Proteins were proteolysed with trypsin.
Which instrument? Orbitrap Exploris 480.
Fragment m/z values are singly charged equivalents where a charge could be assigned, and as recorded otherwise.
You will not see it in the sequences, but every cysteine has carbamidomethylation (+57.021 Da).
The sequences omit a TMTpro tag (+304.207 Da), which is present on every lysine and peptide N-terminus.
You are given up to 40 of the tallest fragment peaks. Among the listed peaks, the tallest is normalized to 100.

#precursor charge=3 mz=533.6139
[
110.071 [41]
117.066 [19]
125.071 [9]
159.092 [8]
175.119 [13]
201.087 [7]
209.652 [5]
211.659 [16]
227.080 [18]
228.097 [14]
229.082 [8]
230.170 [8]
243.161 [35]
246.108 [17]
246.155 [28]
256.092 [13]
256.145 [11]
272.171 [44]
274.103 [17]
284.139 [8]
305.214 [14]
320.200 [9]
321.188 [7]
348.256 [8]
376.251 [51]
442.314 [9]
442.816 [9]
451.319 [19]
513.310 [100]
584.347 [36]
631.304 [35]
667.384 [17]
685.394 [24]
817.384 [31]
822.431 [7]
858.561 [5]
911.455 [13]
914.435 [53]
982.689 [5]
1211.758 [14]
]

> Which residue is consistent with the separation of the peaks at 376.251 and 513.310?
That is a gap of 137.059, so it matches histidine (H) (residue mass 137.059).

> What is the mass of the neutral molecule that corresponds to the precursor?
Taking the proton mass 1.00728 off the m/z and then multiplying by 3 gives 1597.820 Da.

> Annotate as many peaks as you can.
110.07 imm. H; 159.09 imm. W; 175.12 y1; 256.15 int. PW-CO; 272.17 y2; 284.14 int. PW; 305.21 tag ion; 348.26 a1; 376.25 b1; 513.31 b2; 584.35 b3; 631.30 y5; 667.38 b4-H2O; 685.39 b4; 817.38 y6; 914.44 y7

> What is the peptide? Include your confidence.
* AHATPWTEEPR (secure, 99%)

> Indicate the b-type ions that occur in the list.
b1, b2, b3 and b4.

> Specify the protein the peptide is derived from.
Ciliary neurotrophic factor receptor subunit alpha (Cntfr, Q08406), residues 297 to 307.